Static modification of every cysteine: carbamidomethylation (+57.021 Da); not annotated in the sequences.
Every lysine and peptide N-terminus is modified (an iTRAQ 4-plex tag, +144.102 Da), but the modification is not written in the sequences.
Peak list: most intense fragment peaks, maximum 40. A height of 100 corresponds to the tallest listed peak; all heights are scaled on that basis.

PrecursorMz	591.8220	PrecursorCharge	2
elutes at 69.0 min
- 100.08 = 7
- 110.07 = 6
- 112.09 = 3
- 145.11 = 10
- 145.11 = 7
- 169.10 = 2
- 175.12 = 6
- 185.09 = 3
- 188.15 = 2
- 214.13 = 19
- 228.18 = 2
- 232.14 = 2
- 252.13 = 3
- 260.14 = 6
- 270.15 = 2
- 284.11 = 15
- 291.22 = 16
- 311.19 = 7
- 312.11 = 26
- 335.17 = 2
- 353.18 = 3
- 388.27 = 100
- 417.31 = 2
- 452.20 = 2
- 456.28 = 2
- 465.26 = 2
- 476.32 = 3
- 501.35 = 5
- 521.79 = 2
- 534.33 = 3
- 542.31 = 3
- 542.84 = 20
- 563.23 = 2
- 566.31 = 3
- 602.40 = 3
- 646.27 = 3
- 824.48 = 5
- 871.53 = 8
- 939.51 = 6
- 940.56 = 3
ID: S[Phospho]PATTLPK
Assignment confidence: very high
Other candidates: none found
PTMs: phosphorylation on S1
Elemental formula: C44[13C]6H88N11[15N]2O17P
Bond coverage: 5 of 7
Order not shown by the fragments: P2-T4
Peak assignments:
ion	m/z
y1	291.22
y2	388.27
y3	501.35
y4	602.40
y7	871.53
b1	312.11
b2-98	311.19
b4-18	563.23
a1	284.11
a3	452.20
p-98^2+	542.84
int. PA	169.10
int. PAT-18	252.13
int. PAT	270.15
cleaved tag	145.11

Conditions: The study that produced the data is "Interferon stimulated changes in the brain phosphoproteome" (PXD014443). Taxon: Mus musculus. Sample details: material: primary astrocytes; extract: singly phosphorylated peptides; fraction: 2. Cleaved with trypsin. Tandem mass spectra were obtained on Q Exactive.